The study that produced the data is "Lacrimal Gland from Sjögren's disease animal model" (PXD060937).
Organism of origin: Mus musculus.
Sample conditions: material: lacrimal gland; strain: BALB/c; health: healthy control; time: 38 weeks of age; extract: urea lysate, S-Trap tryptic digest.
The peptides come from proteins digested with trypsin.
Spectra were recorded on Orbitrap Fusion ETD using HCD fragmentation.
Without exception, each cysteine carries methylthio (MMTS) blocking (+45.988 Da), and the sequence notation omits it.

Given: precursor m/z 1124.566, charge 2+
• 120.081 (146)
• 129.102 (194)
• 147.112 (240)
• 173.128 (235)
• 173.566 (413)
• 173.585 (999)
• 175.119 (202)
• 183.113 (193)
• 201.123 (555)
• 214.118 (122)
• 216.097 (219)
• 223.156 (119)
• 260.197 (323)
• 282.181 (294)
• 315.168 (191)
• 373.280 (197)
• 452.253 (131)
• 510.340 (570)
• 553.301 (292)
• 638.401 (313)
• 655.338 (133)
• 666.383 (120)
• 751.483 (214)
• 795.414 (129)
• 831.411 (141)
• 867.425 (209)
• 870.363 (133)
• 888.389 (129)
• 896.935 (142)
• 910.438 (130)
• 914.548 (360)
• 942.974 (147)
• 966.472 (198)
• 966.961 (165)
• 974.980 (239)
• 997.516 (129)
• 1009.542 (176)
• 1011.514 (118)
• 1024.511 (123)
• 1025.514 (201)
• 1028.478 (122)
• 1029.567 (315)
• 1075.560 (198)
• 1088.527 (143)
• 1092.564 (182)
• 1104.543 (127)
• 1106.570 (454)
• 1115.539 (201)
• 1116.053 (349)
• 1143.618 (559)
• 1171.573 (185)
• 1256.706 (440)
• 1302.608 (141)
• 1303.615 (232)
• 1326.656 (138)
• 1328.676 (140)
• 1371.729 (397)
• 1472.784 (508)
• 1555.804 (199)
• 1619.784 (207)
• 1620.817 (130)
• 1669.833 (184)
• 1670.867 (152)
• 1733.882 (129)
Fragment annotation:
129.102	y1-H2O
147.112	y1
173.128	a2
183.113	b2-H2O
201.123	b2
214.118	int. VN
216.097	int. NT
260.197	y2
282.181	b3-H2O
315.168	int. TVN
373.280	y3
510.340	y4
638.401	y5
751.483	y6
867.425	y14++
914.548	y7
942.974	y16-CH4SO++
966.472	y16-NH3++
974.980	y16++
1024.511	y17++
1029.567	y8
1092.564	p-CH4SO++
1116.053	p-NH3++
1143.618	y9
1256.706	y10
1371.729	y11
1472.784	y12
1555.804	y13-CH4SO
1619.784	y13
1733.882	y14
Hits:
1) VTVNTNM(ox)TDLNDYLQHILK (99%)
PTMs: oxidation on M7
Theoretical neutral mass: 2247.1205 Da
Matched intensity: 56%
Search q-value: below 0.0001
Protein match: Coatomer subunit beta (Copb1, Q9JIF7)
Residues: 853-871
Neutral mass: 2247.117 Da